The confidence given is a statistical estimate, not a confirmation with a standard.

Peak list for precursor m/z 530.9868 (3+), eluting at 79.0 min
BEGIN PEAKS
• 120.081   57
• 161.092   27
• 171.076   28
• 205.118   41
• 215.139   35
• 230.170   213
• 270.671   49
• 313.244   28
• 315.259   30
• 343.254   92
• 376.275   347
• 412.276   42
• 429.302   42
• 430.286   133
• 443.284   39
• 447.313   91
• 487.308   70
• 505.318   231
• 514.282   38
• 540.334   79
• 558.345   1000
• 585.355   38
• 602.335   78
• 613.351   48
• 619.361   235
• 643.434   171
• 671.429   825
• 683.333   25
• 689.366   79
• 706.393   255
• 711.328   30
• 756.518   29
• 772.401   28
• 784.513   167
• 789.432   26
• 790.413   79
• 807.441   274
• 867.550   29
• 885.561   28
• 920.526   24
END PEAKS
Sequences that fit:
* (tmt)-LSQLLTSNEK(tmt) (0.99)
Explained intensity: 88%
Backbone bonds with an ion: 9 of 9
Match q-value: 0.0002
Protein: Kinesin light chain (Klc, P46824)
Measured neutral mass: 1589.939 Da
Peaks accounted for: 215.139 -> int(LT), 230.170 -> tag ion, 315.259 -> a1, 343.254 -> b1, 376.275 -> y1, 412.276 -> b2-H2O, 430.286 -> b2, 487.308 -> y2-H2O, 505.318 -> y2, 540.334 -> b3-H2O, 558.345 -> b3, 602.335 -> y3-NH3, 619.361 -> y3, 643.434 -> a4, 671.429 -> b4, 689.366 -> y4-NH3, 706.393 -> y4, 756.518 -> a5, 784.513 -> b5, 789.432 -> y5-H2O, 790.413 -> y5-NH3, 807.441 -> y5, 867.550 -> b6-H2O, 885.561 -> b6, 920.526 -> y6

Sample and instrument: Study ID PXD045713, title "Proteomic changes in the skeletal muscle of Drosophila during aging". Material from Drosophila melanogaster was analysed. The sample: run type: fraction series; strain: w1118; material: thorax (skeletal muscle), male; mixed conditions: age 1 week and 8 weeks; fraction: 8. Proteins were proteolysed with trypsin. Recorded with HCD fragmentation (instrument: Orbitrap Fusion).